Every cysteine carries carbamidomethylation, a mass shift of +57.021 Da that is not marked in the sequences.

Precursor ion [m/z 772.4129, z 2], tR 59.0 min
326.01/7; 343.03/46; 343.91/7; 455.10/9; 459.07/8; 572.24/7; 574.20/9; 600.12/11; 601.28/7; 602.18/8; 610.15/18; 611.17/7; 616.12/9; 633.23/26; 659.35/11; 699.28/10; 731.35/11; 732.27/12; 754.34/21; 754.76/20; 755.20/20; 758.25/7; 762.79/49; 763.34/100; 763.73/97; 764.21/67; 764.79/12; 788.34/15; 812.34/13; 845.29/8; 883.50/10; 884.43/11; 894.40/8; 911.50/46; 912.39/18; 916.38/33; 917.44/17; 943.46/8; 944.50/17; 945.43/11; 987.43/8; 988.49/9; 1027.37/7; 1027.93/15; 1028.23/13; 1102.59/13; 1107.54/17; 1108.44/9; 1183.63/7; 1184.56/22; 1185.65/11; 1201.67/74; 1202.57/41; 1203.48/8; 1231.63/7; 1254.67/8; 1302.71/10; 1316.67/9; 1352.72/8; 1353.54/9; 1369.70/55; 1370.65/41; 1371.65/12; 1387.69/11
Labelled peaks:
y5: 633.23
y6: 732.27
y7: 845.29
y8: 944.50
y10: 1201.67
y11: 1316.67
y12: 1387.69
b3: 343.03
b5: 600.12
b6: 699.28
b7: 812.34
b8: 911.50
b10: 1107.54
b11: 1254.67
b12: 1369.70
y10-H2O: 1183.63
y10-NH3: 1184.56
b3-NH3: 326.01
b8-NH3: 894.40
b12-NH3: 1352.72
a5: 572.24
parent-H2O^2: 763.34
b8 iso1: 912.39
y8 iso1: 945.43
b10 iso1: 1108.44
y10-NH3 iso1: 1185.65
y10 iso1: 1202.57
b12 iso1: 1370.65
Proposed peptide: RADQEVLVPVFDR [very high]
Modifications: none
Molecular formula: C68H110N20O21
Calculated monoisotopic mass: 1542.8154 Da
Share of listed intensity explained: 52%
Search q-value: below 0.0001
Protein match: Nucleoside triphosphate hydrolase (HLI17_32810, A0A7Y2W965)
Residues: 96-108
Measured neutral mass: 1542.811 Da
Order taken from the database: Q4-E5, P9-V10

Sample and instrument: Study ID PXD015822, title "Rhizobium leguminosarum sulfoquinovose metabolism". Organism: Rhizobium cf. leguminosarum. The sample: material: whole cell lysate; treatment: sulfoquinovose. Protein cleavage by trypsin. For these measurements the instrument was LTQ Orbitrap Elite and fragmentation was done by CID. Fragments were measured at unit resolution, so match them within 0.5 m/z.